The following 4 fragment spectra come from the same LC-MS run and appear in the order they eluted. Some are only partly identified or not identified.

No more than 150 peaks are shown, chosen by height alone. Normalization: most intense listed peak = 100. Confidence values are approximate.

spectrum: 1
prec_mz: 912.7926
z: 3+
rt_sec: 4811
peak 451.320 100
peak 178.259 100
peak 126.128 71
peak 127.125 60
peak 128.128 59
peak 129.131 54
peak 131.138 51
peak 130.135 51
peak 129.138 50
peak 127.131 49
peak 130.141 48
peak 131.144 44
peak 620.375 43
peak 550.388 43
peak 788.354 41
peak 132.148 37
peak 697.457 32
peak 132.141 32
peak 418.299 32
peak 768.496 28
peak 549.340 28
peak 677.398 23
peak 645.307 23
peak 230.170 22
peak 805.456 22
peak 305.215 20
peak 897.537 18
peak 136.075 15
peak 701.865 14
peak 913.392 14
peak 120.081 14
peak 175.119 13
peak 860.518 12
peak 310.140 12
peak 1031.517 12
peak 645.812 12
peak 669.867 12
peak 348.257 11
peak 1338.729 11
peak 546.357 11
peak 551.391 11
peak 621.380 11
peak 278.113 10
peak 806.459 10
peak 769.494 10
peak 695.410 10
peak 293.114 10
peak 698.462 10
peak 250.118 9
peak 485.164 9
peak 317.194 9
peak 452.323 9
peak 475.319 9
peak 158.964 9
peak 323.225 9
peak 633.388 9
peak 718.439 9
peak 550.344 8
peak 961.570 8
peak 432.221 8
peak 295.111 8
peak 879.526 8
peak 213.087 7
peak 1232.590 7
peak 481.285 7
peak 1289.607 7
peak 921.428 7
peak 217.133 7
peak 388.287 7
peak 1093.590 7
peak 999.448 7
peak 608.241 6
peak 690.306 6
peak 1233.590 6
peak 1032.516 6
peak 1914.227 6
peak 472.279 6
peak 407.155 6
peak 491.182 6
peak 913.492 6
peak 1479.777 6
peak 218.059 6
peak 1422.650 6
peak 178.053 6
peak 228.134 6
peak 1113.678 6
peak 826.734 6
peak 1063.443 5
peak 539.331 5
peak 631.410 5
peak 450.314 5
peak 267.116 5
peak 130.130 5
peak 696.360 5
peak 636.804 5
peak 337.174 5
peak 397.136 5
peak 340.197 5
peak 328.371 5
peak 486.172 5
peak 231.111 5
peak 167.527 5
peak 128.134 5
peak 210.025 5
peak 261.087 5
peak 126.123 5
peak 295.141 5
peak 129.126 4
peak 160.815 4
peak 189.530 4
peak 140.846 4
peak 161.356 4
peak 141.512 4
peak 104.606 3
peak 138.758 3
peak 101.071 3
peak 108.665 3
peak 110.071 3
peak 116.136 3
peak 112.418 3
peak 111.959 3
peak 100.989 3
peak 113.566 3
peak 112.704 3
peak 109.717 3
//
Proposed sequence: (+304.21)-LMAGQED(-18.01)SNGC(+57.02)INYEAFVK(+304.21)
How sure: about even
Close rivals: (+304.21)-LMAGQE(-18.01)DSNGC(+57.02)INYEAFVK(+304.21) [less likely]
These differ only in where the modification sits.
Peak assignments, taking the likeliest candidate: 451.320 y1, 550.388 y2, 697.457 y3, 768.496 y4, 897.537 y5, 418.299 b1, 549.340 b2, 620.375 b3, 677.398 b4, 805.456 b5, 1031.517 b7, 1232.590 b9, 1289.607 b10, 879.526 y5-H2O, 407.155 internal NYE, 101.071 imm. Q, 120.081 imm. F, 136.075 imm. Y, 305.215 cleaved tag, 126.123 reporter, 126.128 reporter, 127.125 reporter, 127.131 reporter, 128.128 reporter, 128.134 reporter, 129.126 reporter, 129.131 reporter, 129.138 reporter, 130.130 reporter, 130.135 reporter, 130.141 reporter, 131.138 reporter, 131.144 reporter, 132.141 reporter, 132.148 reporter, 452.323 y1+i, 550.344 b2+i, 551.391 y2+i, 621.380 b3+i, 698.462 y3+i, 769.494 y4+i, 806.459 b5+i, 1032.516 b7+i, 1233.590 b9+i

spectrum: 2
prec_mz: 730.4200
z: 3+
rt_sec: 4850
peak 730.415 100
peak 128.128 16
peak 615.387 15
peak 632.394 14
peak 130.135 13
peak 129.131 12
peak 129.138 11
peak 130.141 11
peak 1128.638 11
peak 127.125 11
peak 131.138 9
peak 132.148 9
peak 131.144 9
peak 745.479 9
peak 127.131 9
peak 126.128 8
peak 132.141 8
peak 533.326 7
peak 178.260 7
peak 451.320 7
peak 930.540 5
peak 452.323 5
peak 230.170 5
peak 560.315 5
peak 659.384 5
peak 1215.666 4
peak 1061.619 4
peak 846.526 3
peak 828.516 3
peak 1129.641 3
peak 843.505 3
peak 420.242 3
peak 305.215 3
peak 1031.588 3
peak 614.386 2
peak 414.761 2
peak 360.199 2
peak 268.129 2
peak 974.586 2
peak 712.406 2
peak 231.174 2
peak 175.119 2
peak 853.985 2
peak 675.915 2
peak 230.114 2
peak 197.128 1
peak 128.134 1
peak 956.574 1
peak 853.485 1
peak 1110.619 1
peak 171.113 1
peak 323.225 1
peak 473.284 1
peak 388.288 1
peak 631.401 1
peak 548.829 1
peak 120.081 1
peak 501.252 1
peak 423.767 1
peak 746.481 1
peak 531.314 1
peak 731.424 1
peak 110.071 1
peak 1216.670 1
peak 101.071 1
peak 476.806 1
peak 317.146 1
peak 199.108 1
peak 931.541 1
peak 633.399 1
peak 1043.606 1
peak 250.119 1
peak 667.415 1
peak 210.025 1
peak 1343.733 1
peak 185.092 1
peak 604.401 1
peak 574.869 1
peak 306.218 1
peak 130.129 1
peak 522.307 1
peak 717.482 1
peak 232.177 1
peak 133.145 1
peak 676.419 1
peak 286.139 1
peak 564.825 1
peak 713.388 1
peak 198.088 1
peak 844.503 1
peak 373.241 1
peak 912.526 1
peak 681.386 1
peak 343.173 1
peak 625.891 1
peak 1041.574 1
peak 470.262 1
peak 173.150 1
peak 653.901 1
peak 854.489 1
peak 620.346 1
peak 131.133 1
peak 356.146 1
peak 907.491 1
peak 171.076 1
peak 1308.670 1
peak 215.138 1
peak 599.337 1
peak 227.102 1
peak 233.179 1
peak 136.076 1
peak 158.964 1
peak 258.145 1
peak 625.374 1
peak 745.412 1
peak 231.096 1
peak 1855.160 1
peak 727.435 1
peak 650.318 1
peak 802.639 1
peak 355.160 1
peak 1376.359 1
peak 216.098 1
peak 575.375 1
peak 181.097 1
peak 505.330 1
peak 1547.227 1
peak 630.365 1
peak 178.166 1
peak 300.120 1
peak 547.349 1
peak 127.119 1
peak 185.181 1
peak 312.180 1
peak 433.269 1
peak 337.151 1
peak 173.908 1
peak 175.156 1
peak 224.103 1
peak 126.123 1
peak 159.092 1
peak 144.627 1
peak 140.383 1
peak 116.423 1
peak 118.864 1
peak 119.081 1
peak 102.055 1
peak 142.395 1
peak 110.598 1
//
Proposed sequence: (+304.21)-DIVLTQSPTSLAVSLGQR
How sure: more likely than not
Peak assignments: 175.119 y1, 360.199 y3, 473.284 y4, 560.315 y5, 659.384 y6, 843.505 y8, 930.540 y9, 1031.588 y10, 1128.638 y11, 564.825 y11^2, 1215.666 y12, 1343.733 y13, 420.242 b1, 533.326 b2, 632.394 b3, 745.479 b4, 846.526 b5, 974.586 b6, 1061.619 b7, 343.173 y3-NH3, 712.406 y7-H2O, 713.388 y7-NH3, 912.526 y9-H2O, 1110.619 y11-H2O, 599.337 y12-H2O^2, 614.386 b3-H2O, 828.516 b5-H2O, 956.574 b6-H2O, 1043.606 b7-H2O, 505.330 a2, 604.401 a3, 717.482 a4, 171.113 internal AV, 181.097 internal PT-H2O, 185.092 internal SP, 197.128 internal LT-H2O, 198.088 internal QS-H2O, 199.108 internal PT, 215.138 internal LT, 216.098 internal QS, 230.114 internal TQ, 258.145 internal AVS, 268.129 internal SPT-H2O, 286.139 internal SPT, 317.146 internal TQS, 470.262 internal PTSLA, 101.071 imm. Q, 305.215 cleaved tag, 126.123 reporter, 126.128 reporter, 127.119 reporter, 127.125 reporter, 127.131 reporter, 128.128 reporter, 128.134 reporter, 129.131 reporter, 129.138 reporter, 130.129 reporter, 130.135 reporter, 130.141 reporter, 131.133 reporter, 131.138 reporter, 131.144 reporter, 132.141 reporter, 132.148 reporter, 133.145 reporter, 306.218 cleaved tag+i, 633.399 b3+i, 746.481 b4+i, 844.503 y8+i, 931.541 y9+i, 1129.641 y11+i, 1216.670 y12+i

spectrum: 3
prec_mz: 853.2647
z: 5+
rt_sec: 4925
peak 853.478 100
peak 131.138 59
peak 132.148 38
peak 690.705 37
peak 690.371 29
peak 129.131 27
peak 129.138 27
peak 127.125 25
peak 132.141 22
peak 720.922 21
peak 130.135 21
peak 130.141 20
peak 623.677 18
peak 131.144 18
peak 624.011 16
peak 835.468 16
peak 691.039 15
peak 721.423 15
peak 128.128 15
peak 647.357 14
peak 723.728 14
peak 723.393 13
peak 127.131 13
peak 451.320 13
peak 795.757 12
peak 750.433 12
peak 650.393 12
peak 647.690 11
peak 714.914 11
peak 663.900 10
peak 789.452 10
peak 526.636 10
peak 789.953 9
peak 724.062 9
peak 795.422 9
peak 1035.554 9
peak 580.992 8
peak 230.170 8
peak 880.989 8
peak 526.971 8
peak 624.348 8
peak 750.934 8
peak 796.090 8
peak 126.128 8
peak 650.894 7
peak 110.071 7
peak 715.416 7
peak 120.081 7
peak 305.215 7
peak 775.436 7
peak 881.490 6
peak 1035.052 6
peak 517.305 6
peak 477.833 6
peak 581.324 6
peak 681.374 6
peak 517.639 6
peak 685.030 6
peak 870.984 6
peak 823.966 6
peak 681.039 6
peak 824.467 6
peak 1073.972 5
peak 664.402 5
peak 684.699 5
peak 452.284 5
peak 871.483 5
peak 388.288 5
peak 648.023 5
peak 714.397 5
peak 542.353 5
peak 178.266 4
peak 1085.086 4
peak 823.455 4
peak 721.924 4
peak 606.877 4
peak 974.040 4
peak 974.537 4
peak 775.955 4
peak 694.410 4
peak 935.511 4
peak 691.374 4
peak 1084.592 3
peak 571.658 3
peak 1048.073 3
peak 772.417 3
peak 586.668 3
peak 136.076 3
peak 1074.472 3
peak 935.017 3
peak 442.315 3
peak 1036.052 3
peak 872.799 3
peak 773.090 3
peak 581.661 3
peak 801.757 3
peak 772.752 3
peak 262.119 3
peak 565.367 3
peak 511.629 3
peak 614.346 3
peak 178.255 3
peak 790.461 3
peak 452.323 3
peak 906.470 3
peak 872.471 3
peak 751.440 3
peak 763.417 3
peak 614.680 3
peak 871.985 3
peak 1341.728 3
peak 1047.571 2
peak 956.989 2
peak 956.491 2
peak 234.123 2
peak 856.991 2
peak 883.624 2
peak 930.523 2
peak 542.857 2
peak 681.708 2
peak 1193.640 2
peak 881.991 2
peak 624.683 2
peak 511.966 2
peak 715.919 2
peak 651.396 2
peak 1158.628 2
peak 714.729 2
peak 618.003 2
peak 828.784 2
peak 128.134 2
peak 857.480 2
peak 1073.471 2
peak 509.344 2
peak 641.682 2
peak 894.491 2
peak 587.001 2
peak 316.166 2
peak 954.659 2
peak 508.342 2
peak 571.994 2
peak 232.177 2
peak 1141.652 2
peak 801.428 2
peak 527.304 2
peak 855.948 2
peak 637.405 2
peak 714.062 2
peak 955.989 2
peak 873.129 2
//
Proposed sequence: (+304.21)-FLEEAK(+304.21)NHYQAEVFSVNFAESEEAK(+304.21)K(+304.21) at M+1
How sure: highly likely
Elemental formula: C169[13C]28H302N38[15N]8O57
Peak assignments: 451.320 y1, 883.624 y2, 442.315 y2^2, 954.659 y3, 477.833 y3^2, 542.353 y4^2, 606.877 y5^2, 650.393 y6^2, 714.914 y7^2, 750.433 y8^2, 823.966 y9^2, 880.989 y10^2, 930.523 y11^2, 974.040 y12^2, 1047.571 y13^2, 452.284 b1, 565.367 b2, 694.410 b3, 823.455 b4, 894.491 b5, 663.900 b6^2, 720.922 b7^2, 789.452 b8^2, 526.636 b8^3, 870.984 b9^2, 580.992 b9^3, 935.017 b10^2, 623.677 b10^3, 647.357 b11^3, 1035.052 b12^2, 690.371 b12^3, 1084.592 b13^2, 723.393 b13^3, 772.417 b14^3, 801.428 b15^3, 872.471 b17^3, 234.123 internal NF-CO, 262.119 internal NF, 110.071 imm. H, 120.081 imm. F, 136.076 imm. Y, 305.215 cleaved tag, 126.128 reporter, 127.125 reporter, 127.131 reporter, 128.128 reporter, 128.134 reporter, 129.131 reporter, 129.138 reporter, 130.135 reporter, 130.141 reporter, 131.138 reporter, 131.144 reporter, 132.141 reporter, 132.148 reporter, 452.323 y1+i, 526.971 b8^3+i, 527.304 b8^3+2i, 542.857 y4^2+i, 581.324 b9^3+i, 581.661 b9^3+2i, 624.011 b10^3+i, 624.348 b10^3+2i, 624.683 b10^3+3i, 647.690 b11^3+i, 648.023 b11^3+2i, 650.894 y6^2+i, 651.396 y6^2+2i, 664.402 b6^2+i, 690.705 b12^3+i, 691.039 b12^3+2i, 691.374 b12^3+3i, 715.416 y7^2+i, 715.919 y7^2+2i, 721.423 b7^2+i, 721.924 b7^2+2i, 723.728 b13^3+i, 724.062 b13^3+2i, 750.934 y8^2+i, 751.440 y8^2+2i, 772.752 b14^3+i, 773.090 b14^3+2i, 789.953 b8^2+i, 790.461 b8^2+2i, 801.757 b15^3+i, 824.467 y9^2+i, 871.483 b9^2+i, 871.985 b9^2+2i, 872.799 b17^3+i, 873.129 b17^3+2i, 881.490 y10^2+i, 881.991 y10^2+2i, 935.511 b10^2+i, 974.537 y12^2+i, 1035.554 b12^2+i, 1036.052 b12^2+2i, 1048.073 y13^2+i, 1085.086 b13^2+i

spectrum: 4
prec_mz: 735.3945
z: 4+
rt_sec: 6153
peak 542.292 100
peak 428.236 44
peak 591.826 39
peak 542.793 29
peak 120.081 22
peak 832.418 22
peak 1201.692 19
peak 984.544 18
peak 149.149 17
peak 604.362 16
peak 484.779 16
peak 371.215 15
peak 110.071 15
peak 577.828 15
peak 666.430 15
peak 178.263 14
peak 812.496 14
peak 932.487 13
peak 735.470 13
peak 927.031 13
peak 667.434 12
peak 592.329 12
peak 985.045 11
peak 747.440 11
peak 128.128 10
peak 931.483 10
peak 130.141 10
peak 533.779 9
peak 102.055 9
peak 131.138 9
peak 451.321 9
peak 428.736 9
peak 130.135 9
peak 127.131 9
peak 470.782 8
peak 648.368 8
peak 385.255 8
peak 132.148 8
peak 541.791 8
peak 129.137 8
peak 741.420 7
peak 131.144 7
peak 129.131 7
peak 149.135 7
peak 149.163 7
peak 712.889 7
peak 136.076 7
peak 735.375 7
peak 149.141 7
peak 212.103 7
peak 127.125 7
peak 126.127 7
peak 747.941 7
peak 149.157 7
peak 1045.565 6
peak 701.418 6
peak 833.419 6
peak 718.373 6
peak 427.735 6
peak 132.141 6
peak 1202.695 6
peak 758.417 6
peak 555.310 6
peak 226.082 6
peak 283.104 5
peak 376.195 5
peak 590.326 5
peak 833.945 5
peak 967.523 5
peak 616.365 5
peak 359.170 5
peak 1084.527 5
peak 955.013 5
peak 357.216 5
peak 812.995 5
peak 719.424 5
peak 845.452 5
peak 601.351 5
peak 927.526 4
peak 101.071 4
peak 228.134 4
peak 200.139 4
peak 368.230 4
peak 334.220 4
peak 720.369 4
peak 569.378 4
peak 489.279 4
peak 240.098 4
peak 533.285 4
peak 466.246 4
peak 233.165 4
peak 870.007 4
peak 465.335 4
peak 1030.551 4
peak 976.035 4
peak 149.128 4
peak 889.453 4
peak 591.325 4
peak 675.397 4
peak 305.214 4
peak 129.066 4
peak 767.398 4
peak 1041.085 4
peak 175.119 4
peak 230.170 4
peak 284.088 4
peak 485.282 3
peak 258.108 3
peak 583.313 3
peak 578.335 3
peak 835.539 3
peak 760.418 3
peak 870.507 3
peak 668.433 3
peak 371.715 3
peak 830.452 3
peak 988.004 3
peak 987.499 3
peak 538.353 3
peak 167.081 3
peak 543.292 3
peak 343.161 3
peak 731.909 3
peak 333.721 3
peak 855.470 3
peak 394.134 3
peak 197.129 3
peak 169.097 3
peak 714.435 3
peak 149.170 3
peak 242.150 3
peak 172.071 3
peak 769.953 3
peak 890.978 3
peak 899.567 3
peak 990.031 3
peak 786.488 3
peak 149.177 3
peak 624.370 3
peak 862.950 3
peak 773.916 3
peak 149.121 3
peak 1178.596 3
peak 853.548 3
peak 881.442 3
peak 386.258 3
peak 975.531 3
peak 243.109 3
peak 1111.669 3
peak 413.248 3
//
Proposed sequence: (+304.21)-SYYNVVLQNILETEHEYSK(+304.21) at M+1
How sure: highly likely
Elemental formula: C121[13C]14H207N27[15N]4O41
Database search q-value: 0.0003
Peak assignments: 451.321 y1, 538.353 y2, 701.418 y3, 830.452 y4, 967.523 y5, 720.369 y9^2, 833.945 y11^2, 555.310 b2, 718.373 b3, 832.418 b4, 931.483 b5, 1030.551 b6, 889.453 y12-NH3^2, 1045.565 b15-H2O^2, 101.071 imm. Q, 102.055 imm. E, 110.071 imm. H, 136.076 imm. Y, 305.214 cleaved tag, 126.127 reporter, 127.125 reporter, 127.131 reporter, 128.128 reporter, 129.131 reporter, 129.137 reporter, 130.135 reporter, 130.141 reporter, 131.138 reporter, 131.144 reporter, 132.141 reporter, 132.148 reporter, 833.419 b4+i, 932.487 b5+i

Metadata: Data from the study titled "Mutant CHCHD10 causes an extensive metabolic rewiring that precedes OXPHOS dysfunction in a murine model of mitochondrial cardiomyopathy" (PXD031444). Sample: Mus musculus. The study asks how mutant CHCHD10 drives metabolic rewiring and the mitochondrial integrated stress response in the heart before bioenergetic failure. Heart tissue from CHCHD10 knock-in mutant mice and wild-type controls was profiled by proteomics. Sample details: material: heart. The protease used was trypsin. Fragment spectra were generated by HCD and measured on Orbitrap Fusion Lumos.